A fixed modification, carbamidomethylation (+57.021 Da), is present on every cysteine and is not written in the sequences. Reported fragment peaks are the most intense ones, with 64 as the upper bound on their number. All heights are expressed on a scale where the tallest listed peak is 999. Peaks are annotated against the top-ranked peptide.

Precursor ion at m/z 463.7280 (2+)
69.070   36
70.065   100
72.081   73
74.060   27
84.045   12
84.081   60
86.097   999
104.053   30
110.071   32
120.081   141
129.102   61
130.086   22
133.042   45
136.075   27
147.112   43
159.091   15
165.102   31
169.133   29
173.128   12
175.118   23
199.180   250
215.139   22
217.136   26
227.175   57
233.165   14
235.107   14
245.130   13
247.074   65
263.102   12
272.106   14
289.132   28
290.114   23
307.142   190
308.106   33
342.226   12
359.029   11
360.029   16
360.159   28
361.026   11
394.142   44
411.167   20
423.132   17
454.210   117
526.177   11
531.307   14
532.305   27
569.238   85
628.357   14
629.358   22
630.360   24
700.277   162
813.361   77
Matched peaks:
| m/z | ion |
|---|---|
| 147.112 | y1 +K |
| 307.142 | y2 +C |
| 454.210 | y3 +F |
| 569.238 | y4 +D |
| 700.277 | y5 +M |
| 813.361 | y6 +L |
| 227.175 | b2 +IL |
| 129.102 | y1-H2O |
| 130.086 | y1-NH3 |
| 289.132 | y2-H2O |
| 290.114 | y2-NH3 |
| 199.180 | a2 |
| 217.136 | internal-LM-CO |
| 235.107 | internal-DF-CO |
| 245.130 | internal-LM |
| 247.074 | internal-MD |
| 263.102 | internal-DF |
| 308.106 | internal-FC |
| 360.159 | internal-LMD |
| 394.142 | internal-MDF |
| 423.132 | internal-DFC |
| 84.081 | imm K-NH3 |
| 86.097 | imm L/I |
| 104.053 | imm M |
| 120.081 | imm F |
| 133.042 | imm C(cam) |
Match: ILMDFCK
Certainty: firm, 99%
Elemental formula: C41H67N9O11S2
Monoisotopic mass: 925.4401 Da
Precursor mass error: +1.4 ppm
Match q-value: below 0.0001
Precursor neutral mass: 925.441 Da
Order not fixed by the main ion series: none

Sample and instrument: Species of origin: Mytilus edulis. Recorded for this sample: material: digestive gland mitochondria; extract: phosphoprotein enrichment; treatment: normoxic control. The proteins had been digested by trypsin. Instrument | Q Exactive.